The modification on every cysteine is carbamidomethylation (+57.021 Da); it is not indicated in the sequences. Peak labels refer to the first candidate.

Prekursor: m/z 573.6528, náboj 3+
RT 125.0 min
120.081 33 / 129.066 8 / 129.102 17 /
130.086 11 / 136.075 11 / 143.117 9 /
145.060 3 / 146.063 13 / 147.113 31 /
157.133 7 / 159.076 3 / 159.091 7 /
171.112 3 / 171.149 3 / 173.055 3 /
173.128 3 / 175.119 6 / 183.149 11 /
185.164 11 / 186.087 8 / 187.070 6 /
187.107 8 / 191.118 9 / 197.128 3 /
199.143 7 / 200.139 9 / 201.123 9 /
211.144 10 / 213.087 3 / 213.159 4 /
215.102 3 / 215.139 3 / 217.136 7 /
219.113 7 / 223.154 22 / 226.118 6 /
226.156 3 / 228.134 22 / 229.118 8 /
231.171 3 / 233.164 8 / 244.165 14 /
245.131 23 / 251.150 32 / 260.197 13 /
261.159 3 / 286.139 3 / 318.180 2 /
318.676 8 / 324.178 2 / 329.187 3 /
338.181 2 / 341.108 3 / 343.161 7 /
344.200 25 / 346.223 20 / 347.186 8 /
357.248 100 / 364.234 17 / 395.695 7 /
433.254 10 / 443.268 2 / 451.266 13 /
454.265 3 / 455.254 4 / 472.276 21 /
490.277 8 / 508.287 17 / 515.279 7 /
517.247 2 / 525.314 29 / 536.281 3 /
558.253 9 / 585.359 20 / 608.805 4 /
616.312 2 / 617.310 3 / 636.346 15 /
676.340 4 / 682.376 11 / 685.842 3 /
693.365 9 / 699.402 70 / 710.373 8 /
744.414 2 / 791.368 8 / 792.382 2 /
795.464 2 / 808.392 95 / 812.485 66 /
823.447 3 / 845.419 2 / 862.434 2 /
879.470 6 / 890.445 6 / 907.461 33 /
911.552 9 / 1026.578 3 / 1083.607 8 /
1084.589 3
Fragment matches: 357.248: y3, 808.392: b8, 699.402: y6, 812.485: y7, 907.461: b9, 251.150: b2, 147.113: y1, 223.154: a2, 228.134: internal LN, 472.276: y4, 346.223: b3-H2O, 585.359: y5, 364.234: b3, 508.287: b5, 129.102: y1-H2O, 636.346: b6, 451.266: b4, 260.197: y2, 185.164: internal VL-CO, 183.149: internal PL-CO, 130.086: y1-NH3, 682.376: y6-NH3, 211.144: internal PL, 433.254: b4-H2O, 201.123: internal LS, 200.139: internal LN-CO, 693.365: b7, 911.552: y8, 187.107: internal DV-CO, 1083.607: y10, 791.368: b8-NH3, 347.186: b7(2+), 318.676: b6(2+), 186.087: internal GQ, 490.277: b5-H2O, 229.118: internal ID, 343.161: internal NID, 395.695: b8-H2O(2+), 879.470: a9, 676.340: b7-NH3, 455.254: y4-NH3, 213.159: internal VL, 173.128: internal LS-CO, 215.102: internal DV, 173.055: internal GD, 454.265: y4-H2O, 145.060: internal SG, 1026.578: y9, 213.087: internal DP, 795.464: y7-NH3, 338.181: b7-H2O(2+)
Matches:
#1 HILSGQGDVLNIDPLK | 99%
Modifications: none
Theoretical neutral mass: 1717.9363 Da
Explained intensity: 71%
Cleavages seen: 14 of 15
Organism: Homo sapiens
Neutral mass: 1717.937 Da
Residues the ladder does not order: H1-I2

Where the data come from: organism=Homo sapiens. Sample details: material: cultured cells; medium: RPMI 1640 with 10% fetal calf serum. How were the ions fragmented? By HCD.